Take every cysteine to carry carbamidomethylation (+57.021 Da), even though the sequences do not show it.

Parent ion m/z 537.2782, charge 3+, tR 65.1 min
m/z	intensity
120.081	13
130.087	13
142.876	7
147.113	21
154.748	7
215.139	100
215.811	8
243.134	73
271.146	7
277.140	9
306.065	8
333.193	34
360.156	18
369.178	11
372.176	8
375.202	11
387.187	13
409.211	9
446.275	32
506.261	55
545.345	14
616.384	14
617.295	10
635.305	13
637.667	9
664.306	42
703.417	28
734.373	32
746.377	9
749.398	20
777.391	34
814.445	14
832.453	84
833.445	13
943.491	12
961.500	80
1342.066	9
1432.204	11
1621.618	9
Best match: SYREQIVVEPFDK (near certain)
PTMs: none
Elemental formula: C73H112N18O23
Backbone bonds with an ion: 7 of 12
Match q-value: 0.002
Stretches of unproven order: S1-Q5, F11-D12
Fragment ions:
120.08 immonium F
130.09 y_1-NH3
147.11 y_1
360.16 int. PFD
409.21 y_3
506.26 y_4
617.30 y_5-H2O
635.31 y_5
664.31 b_5
734.37 y_6
749.40 a_6
777.39 b_6
833.45 y_7

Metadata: Derived from Trichoplusia ni. Recorded for this sample: strain: High Five cells; material: purified recombinant human UBR4/KCMF1/CALM1 complex with copurified insect proteins; extract: HisTrap affinity and size-exclusion purification. Digest: trypsin. Setup: Orbitrap Exploris 480, HCD.